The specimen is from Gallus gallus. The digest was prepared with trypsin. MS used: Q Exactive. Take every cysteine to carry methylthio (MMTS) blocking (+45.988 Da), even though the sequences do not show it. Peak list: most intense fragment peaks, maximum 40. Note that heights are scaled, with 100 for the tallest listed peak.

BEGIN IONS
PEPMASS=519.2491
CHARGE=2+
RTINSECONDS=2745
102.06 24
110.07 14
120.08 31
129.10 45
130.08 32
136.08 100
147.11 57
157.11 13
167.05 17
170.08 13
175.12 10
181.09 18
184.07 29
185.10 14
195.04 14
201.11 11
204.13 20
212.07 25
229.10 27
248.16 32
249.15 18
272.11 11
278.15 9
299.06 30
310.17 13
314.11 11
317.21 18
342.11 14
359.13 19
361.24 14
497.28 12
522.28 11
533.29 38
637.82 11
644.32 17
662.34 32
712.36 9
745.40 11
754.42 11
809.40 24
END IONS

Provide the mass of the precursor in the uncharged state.
First m/z − 1.00728, then × 2: 1036.484 Da.

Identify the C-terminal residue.
That is lysine (K).

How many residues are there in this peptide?
It has 9 residues.

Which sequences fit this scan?
1. NNFEGDLTK, probability 99%

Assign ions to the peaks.
y2 = 248.16, y3 = 361.24, y5 = 533.29, y6 = 662.34, y7 = 809.40, b2 = 229.10, y6-H2O = 644.32, immonium E = 102.06, immonium F = 120.08

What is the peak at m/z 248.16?
The ion at m/z 248.16 is y2, corresponding to the last 2 residues (TK), charge 1+.

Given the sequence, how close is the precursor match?
The error is +1.1 ppm relative to the theoretical m/z of 519.2485.